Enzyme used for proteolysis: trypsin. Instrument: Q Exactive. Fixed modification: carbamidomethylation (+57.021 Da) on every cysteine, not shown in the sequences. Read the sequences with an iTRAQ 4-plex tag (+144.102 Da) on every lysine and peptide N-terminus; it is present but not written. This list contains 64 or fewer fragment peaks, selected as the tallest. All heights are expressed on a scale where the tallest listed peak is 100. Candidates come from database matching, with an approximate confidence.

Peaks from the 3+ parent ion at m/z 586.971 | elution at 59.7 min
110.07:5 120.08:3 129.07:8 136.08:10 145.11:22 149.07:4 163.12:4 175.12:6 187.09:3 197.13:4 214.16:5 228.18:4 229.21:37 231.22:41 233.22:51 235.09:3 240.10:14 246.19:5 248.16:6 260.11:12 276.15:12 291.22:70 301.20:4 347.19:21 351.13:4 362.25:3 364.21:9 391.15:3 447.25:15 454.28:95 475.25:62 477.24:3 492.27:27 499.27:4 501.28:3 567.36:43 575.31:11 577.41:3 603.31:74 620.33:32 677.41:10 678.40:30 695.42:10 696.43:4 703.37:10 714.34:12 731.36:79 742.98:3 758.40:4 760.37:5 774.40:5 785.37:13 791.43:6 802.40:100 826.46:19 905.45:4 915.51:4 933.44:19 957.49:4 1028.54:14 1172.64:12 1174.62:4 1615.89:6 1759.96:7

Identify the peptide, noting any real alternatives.
1) MAQQQAMMQLYK (very strong, 99%)

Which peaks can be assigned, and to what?
291.22  y1
454.28  y2
567.36  y3
695.42  y4
826.46  y5
1028.54  y7
276.15  b1
347.19  b2
475.25  b3
603.31  b4
731.36  b5
802.40  b6
933.44  b7
677.41  y4-H2O
678.40  y4-NH3
714.34  b5-NH3
785.37  b6-NH3
248.16  a1
447.25  a3
575.31  a4
703.37  a5
905.45  a7
260.11  internal MQ
391.15  internal MMQ
136.08  imm Y
145.11  whole tag

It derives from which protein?
Membrane protein insertase YidC (yidC, Q5F4W6), residues 402 to 413.